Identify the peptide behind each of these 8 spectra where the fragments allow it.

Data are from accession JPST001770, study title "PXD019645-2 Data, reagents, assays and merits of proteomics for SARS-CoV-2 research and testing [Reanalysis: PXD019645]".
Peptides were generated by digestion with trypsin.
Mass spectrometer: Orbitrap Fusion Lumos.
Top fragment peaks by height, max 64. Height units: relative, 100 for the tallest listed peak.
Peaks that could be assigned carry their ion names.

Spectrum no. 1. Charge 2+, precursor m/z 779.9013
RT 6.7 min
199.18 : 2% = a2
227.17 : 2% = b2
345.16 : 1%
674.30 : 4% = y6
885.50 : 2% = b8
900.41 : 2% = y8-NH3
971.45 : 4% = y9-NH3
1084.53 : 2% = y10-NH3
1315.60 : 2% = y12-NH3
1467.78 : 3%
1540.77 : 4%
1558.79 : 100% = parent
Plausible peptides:
- LLAC(cam)IASRPGQC(cam)GR, 0.60
Observed mass: 1557.788 Da

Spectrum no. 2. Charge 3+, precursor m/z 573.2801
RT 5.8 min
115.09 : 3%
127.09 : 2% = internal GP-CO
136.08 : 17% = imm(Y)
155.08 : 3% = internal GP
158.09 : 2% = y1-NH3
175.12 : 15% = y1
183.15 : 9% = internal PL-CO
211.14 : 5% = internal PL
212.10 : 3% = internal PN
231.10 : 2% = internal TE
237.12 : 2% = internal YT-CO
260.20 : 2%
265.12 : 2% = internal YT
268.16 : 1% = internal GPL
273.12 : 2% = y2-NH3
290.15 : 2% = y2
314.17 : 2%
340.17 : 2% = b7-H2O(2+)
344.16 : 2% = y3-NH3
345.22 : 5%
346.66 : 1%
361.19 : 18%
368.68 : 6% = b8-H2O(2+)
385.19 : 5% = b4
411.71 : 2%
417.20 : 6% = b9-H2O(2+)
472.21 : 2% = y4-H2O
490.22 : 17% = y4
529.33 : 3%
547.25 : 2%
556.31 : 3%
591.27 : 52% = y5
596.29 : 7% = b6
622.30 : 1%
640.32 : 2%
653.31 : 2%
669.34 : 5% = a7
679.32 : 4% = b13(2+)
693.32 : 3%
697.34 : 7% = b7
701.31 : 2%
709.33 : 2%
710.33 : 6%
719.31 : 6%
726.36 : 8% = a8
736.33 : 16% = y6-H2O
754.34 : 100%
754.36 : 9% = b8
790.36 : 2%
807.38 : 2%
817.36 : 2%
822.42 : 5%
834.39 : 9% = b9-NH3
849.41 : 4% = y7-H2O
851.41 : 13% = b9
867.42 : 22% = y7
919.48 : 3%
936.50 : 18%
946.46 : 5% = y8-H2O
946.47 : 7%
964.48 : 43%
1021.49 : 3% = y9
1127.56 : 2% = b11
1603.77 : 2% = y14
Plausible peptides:
- GGNRPNTGPLYTEADR, 0.99
Formula: C71H112N24O26
Precursor error: +0.3 ppm
Explained intensity: 53%
Observed mass: 1716.818 Da

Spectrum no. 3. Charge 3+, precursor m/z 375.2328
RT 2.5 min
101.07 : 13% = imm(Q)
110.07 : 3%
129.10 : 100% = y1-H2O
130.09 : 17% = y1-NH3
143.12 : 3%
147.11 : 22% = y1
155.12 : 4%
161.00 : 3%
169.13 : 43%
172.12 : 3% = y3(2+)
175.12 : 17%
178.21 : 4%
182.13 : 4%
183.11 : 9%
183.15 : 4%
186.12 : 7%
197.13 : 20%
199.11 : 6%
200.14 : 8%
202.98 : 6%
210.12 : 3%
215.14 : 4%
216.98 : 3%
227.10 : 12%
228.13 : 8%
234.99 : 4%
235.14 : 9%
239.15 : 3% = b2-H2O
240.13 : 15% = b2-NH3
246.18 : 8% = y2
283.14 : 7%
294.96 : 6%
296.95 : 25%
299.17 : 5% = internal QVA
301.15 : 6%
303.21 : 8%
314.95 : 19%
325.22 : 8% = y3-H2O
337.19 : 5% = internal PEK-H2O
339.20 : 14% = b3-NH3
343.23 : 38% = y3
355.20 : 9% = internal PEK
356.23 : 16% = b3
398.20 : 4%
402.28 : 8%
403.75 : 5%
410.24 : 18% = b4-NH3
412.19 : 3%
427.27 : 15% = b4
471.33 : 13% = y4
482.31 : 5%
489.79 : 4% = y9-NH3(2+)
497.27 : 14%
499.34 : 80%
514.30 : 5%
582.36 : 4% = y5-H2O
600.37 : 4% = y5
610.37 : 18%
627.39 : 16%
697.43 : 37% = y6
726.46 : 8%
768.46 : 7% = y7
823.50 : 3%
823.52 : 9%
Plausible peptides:
- KQVAPEKPVK, 0.99
Formula: C51H90N14O14
Precursor error: +0.4 ppm
Explained intensity: 47%
Observed mass: 1122.677 Da

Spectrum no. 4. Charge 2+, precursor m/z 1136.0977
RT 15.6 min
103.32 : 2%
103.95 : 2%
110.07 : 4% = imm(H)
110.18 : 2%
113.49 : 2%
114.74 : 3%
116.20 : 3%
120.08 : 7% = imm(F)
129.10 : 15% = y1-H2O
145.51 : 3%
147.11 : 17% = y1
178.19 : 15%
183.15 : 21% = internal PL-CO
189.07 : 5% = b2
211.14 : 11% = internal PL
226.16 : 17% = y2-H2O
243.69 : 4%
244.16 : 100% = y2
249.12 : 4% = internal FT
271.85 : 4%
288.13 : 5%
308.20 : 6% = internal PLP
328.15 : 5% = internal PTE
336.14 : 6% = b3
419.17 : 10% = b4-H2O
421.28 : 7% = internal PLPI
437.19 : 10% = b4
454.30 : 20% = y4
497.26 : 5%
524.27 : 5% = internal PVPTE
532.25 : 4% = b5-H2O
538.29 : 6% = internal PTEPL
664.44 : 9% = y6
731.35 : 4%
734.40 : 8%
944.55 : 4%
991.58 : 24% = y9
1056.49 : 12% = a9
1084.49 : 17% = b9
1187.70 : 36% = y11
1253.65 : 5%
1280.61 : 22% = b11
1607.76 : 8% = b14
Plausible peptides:
- GMFTLFSYHPVPTEPLPIPK, 0.90
Formula: C110H163N23O27S
Precursor error: -0.0 ppm
Explained intensity: 85%
Observed mass: 2270.181 Da

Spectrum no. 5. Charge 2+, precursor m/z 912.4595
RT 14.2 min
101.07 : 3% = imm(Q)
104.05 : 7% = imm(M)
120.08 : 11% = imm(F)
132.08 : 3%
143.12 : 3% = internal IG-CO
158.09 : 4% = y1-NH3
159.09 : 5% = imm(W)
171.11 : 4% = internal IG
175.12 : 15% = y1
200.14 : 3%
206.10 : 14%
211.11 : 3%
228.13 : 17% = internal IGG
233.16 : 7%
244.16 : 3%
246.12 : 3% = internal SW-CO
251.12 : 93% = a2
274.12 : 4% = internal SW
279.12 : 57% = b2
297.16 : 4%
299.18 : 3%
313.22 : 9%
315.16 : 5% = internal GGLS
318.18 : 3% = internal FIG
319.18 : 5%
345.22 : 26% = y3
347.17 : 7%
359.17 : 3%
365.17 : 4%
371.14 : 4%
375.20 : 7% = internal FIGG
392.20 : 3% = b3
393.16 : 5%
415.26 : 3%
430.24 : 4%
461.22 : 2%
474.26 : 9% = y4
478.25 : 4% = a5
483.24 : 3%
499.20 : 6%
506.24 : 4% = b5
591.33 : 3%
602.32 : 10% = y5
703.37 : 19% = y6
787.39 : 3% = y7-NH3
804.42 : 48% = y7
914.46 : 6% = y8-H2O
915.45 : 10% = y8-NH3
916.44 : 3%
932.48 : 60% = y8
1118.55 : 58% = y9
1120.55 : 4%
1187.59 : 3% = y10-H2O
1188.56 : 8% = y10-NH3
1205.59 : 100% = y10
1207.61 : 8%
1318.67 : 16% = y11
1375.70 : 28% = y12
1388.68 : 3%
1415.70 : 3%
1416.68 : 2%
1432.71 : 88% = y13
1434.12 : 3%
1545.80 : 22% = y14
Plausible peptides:
- MFIGGLSWQTTQEGLR, 0.99
Formula: C81H126N22O24S
Precursor error: +0.5 ppm
Explained intensity: 86%
Observed mass: 1822.904 Da

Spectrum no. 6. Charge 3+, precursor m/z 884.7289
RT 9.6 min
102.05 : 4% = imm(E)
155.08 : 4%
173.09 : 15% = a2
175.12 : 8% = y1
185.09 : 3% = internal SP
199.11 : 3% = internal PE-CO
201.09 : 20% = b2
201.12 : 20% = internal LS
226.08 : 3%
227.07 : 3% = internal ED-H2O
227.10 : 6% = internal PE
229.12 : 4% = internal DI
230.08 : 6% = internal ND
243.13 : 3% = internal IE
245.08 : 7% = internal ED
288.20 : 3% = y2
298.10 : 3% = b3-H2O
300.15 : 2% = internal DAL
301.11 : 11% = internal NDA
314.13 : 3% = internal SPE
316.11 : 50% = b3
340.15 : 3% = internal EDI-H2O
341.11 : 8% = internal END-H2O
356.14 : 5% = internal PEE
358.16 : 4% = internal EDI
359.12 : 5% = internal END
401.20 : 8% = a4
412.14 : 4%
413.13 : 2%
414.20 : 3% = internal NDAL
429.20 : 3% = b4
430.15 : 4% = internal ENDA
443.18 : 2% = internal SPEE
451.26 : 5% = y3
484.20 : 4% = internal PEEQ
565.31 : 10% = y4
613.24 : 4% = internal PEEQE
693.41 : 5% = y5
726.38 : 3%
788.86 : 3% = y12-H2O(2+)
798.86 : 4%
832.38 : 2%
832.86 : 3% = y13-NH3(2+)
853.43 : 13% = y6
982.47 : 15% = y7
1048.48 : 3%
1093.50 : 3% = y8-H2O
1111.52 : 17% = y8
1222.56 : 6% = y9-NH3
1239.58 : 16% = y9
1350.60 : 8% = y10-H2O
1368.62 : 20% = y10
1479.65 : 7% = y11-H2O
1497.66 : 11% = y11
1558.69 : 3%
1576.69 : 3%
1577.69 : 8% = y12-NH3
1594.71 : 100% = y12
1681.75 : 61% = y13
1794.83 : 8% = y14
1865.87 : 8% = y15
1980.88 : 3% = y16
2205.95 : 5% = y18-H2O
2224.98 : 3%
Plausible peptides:
- AEDIENDALSPEEQEEC(cam)KNYLR, 0.99
Formula: C109H170N30O45S
Precursor error: -0.3 ppm
Explained intensity: 94%
Observed mass: 2651.165 Da

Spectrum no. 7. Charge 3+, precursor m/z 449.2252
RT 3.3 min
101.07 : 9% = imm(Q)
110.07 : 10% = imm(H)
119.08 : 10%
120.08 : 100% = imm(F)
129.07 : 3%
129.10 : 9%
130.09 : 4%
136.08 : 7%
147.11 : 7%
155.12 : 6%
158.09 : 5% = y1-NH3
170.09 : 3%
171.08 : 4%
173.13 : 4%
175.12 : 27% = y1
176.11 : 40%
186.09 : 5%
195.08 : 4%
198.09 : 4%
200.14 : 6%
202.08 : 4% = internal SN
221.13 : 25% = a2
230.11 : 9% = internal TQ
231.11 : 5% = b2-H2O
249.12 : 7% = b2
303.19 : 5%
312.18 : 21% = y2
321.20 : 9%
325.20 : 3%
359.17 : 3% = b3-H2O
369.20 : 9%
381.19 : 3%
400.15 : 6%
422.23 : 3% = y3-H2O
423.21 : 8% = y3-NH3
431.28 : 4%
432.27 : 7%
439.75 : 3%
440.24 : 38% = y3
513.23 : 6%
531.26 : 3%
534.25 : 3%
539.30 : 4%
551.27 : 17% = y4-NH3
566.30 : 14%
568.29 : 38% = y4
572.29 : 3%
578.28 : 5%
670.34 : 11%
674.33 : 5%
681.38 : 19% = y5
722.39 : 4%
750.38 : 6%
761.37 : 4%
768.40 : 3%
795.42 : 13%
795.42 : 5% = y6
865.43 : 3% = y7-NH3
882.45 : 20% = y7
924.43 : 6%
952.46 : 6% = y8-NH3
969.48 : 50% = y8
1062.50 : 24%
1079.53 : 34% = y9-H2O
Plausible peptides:
- FTQSSNLQQHR, 0.99
Formula: C56H88N20O19
Precursor error: +0.2 ppm
Explained intensity: 63%
Observed mass: 1344.654 Da

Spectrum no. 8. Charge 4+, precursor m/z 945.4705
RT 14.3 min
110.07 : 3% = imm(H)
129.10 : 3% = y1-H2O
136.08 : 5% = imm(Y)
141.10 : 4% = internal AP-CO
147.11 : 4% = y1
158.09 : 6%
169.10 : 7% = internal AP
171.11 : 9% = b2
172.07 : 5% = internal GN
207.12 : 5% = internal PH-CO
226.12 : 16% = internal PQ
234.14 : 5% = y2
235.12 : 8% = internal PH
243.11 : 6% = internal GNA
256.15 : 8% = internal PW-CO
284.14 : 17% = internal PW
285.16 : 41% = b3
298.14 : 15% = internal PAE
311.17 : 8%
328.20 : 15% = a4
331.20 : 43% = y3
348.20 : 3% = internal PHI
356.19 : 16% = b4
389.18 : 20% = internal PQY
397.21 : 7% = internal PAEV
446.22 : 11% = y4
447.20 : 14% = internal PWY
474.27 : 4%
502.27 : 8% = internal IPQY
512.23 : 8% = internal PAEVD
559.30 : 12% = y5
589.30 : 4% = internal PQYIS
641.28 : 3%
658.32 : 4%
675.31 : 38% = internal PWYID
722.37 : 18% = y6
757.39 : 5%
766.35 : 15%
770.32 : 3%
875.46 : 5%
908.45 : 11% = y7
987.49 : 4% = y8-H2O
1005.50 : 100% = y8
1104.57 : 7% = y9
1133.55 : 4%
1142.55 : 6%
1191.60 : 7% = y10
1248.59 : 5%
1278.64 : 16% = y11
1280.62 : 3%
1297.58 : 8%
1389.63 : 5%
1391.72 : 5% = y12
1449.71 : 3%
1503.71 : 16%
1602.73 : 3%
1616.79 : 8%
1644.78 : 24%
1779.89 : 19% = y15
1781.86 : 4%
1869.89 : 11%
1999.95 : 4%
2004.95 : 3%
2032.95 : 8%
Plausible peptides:
- LGNAPAEVDEEGKDINPHIPQYISSVPWYIDPSK, 0.90
Formula: C171H256N42O55
Precursor error: +0.1 ppm
Explained intensity: 77%
Observed mass: 3777.853 Da